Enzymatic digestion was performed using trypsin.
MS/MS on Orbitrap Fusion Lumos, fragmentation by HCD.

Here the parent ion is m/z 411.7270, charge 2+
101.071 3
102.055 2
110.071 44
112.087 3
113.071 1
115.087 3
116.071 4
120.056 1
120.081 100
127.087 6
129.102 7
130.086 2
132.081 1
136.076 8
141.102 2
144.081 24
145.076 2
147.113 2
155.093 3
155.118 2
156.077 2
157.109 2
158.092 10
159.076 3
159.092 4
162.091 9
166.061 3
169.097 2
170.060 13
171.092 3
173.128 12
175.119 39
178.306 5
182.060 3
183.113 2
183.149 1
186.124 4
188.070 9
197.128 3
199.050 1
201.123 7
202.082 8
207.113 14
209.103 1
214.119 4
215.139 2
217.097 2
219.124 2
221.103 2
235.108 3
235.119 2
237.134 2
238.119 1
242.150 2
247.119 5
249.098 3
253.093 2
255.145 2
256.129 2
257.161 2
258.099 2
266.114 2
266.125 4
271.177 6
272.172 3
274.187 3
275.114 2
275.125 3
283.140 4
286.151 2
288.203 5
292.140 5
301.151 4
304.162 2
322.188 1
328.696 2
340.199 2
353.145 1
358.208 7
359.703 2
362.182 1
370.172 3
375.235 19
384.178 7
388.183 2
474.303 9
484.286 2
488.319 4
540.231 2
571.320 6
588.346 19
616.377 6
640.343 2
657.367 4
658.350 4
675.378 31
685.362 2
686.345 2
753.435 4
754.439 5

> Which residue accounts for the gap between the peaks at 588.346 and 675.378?
For a gap of 87.032, the match is serine (S), with residue mass 87.032.

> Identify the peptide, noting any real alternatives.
{"FSNVSIR": 0.99}

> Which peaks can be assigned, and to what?
m/z 120.081: immonium F
m/z 175.119: y1+
m/z 675.378: y6+
m/z 588.346: y5+
m/z 375.235: y3+
m/z 207.113: a2+
m/z 173.128: int SI-CO
m/z 158.092: y1-NH3+
m/z 474.303: y4+
m/z 202.082: int SN
m/z 201.123: int SI
m/z 358.208: y3-NH3+
m/z 271.177: y2-NH3+
m/z 571.320: y5-NH3+
m/z 288.203: y2+
m/z 186.124: int NV-CO
m/z 658.350: y6-NH3+
m/z 283.140: int SNV-H2O
m/z 301.151: int SNV
m/z 657.367: y6-H2O+
m/z 214.119: int NV
m/z 235.108: b2+
m/z 112.087: immonium R-NH3
m/z 183.113: int SI-H2O
m/z 217.097: b2-H2O+
m/z 157.109: y1-H2O+
m/z 388.183: int SNVS

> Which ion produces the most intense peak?
What appears at m/z 120.081 is immonium F, namely the immonium ion of phenylalanine.